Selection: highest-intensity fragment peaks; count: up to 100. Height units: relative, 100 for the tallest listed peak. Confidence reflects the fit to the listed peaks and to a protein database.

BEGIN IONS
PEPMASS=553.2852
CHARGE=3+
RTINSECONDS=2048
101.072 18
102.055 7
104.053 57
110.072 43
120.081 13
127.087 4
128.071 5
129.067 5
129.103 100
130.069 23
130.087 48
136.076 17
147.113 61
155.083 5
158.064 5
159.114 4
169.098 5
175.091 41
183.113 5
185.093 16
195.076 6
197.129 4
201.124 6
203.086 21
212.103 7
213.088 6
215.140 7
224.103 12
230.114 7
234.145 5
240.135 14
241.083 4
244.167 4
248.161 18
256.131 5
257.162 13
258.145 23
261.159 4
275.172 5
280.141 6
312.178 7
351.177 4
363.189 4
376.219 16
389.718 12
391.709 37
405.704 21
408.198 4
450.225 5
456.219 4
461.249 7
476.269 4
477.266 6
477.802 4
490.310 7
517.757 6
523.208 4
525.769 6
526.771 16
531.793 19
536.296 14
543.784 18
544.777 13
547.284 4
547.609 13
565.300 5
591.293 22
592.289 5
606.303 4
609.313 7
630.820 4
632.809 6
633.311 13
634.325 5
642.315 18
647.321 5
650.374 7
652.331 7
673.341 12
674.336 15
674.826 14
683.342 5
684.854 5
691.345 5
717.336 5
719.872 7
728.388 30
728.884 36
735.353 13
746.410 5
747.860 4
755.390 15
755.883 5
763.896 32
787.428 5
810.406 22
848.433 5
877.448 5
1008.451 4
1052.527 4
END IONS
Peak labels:
* 147.113 = y1
* 275.172 = y2
* 376.219 = y3
* 477.266 = y4
* 606.303 = y5
* 735.353 = y6
* 848.433 = y7
* 684.854 = y11++
* 728.388 = y12++
* 763.896 = y13++
* 203.086 = b2
* 673.341 = b6
* 810.406 = b7
* 405.704 = b7++
* 1052.527 = b9
* 526.771 = b9++
* 591.293 = b10++
* 129.103 = y1-H2O
* 130.087 = y1-NH3
* 257.162 = y2-H2O
* 258.145 = y2-NH3
* 717.336 = y6-H2O
* 719.872 = y12-NH3++
* 755.390 = y13-NH3++
* 517.757 = b9-H2O++
* 632.809 = b11-H2O++
* 633.311 = b11-NH3++
* 683.342 = b12-H2O++
* 747.860 = b13-NH3++
* 175.091 = a2
* 547.284 = p-H2O+++
* 547.609 = p-NH3+++
* 212.103 = int. TQ-H2O
* 230.114 = int. TQ
* 101.072 = imm Q
* 102.055 = imm E
* 104.053 = imm M
* 110.072 = imm H
* 728.884 = y12++ isotope
Likeliest peptide: MASVRQHLEETTQK
Confidence in the match: 0.99
Modifications: none; Elemental formula: C68H116N22O24S; Monoisotopic mass: 1656.8254 Da; Protein: Nucleoprotein TPR (TPR, P12270); Order taken from the database: V4-Q6

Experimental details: Source organism: Homo sapiens. Recorded for this sample: method: Q Exactive, LC-MS/MS. The digesting enzyme was trypsin. The peptide ions were fragmented by HCD.